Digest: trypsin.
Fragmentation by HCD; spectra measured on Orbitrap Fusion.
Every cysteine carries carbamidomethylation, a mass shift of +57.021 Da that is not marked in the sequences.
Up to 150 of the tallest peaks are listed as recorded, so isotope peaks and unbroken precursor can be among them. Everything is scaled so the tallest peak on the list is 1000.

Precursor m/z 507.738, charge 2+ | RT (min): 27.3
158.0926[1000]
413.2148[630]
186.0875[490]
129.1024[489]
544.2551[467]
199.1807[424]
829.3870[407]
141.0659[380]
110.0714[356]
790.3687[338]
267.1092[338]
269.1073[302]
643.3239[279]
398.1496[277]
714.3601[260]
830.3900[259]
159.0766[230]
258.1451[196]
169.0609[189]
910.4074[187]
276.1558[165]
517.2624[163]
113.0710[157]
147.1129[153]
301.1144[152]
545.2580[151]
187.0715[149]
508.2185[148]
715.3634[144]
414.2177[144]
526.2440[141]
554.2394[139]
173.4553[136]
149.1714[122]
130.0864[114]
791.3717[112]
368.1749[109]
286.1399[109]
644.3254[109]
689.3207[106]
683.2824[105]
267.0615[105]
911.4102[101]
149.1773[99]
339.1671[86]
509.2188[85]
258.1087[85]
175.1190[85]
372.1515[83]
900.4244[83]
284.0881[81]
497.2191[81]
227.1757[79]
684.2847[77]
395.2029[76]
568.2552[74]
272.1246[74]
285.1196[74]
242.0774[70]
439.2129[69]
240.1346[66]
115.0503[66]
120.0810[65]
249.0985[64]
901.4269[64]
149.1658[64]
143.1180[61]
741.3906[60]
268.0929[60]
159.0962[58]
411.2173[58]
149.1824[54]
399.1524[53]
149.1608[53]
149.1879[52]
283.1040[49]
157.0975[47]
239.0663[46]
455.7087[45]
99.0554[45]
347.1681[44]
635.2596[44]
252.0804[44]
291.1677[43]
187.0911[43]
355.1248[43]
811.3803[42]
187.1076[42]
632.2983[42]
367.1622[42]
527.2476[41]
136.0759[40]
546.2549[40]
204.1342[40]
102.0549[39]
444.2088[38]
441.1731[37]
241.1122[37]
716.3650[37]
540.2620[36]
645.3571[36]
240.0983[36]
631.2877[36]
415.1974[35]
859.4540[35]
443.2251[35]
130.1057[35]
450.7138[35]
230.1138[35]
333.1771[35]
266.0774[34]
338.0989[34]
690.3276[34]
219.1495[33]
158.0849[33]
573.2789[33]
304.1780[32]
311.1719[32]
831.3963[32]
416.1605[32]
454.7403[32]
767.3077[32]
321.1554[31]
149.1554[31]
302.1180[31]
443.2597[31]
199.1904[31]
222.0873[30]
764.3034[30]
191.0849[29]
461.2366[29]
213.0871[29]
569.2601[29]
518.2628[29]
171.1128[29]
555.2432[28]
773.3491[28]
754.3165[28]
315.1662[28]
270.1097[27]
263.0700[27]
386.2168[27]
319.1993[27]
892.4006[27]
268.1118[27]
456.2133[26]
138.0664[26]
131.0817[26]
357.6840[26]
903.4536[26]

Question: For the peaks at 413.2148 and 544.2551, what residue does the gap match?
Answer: A residue mass of 131.0405, that of methionine (M), matches the observed gap of 131.0403.

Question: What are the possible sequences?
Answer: NAN(+0.98)AVMHEK
Probability correct: 99%

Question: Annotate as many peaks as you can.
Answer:
147.1129	y1
276.1558	y2
413.2148	y3
544.2551	y4
643.3239	y5
714.3601	y6
357.6840	y6^2
829.3870	y7
415.1974	y7^2
900.4244	y8
450.7138	y8^2
186.0875	b2
301.1144	b3
372.1515	b4
129.1024	y1-H2O
130.0864	y1-NH3
258.1451	y2-H2O
395.2029	y3-H2O
526.2440	y4-H2O
811.3803	y7-H2O
169.0609	b2-NH3
283.1040	b3-H2O
284.0881	b3-NH3
355.1248	b4-NH3
158.0926	a2
143.1180	internal AV-CO
159.0766	internal AN(+0.98)-CO
171.1128	internal AV
187.0715	internal AN(+0.98)
241.1122	internal MH-CO
249.0985	internal HE-H2O
258.1087	internal AN(+0.98)A
267.1092	internal HE
269.1073	internal MH
286.1399	internal N(+0.98)AV
368.1749	internal VMH
398.1496	internal MHE
439.2129	internal AVMH
497.2191	internal VMHE
102.0549	imm(E)
110.0714	imm(H)
130.1057	y1-H2O iso1
159.0962	a2 iso1
187.0911	b2 iso1
268.1118	internal HE iso1
270.1097	internal MH iso1
302.1180	b3 iso1
399.1524	internal MHE iso1
414.2177	y3 iso1
527.2476	y4-H2O iso1
545.2580	y4 iso1
644.3254	y5 iso1
715.3634	y6 iso1
716.3650	y6 iso2
830.3900	y7 iso1
831.3963	y7 iso2
901.4269	y8 iso1

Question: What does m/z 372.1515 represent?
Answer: The identity of the m/z 372.1515 peak is b4: the first 4 residues (NANA), charge 1+.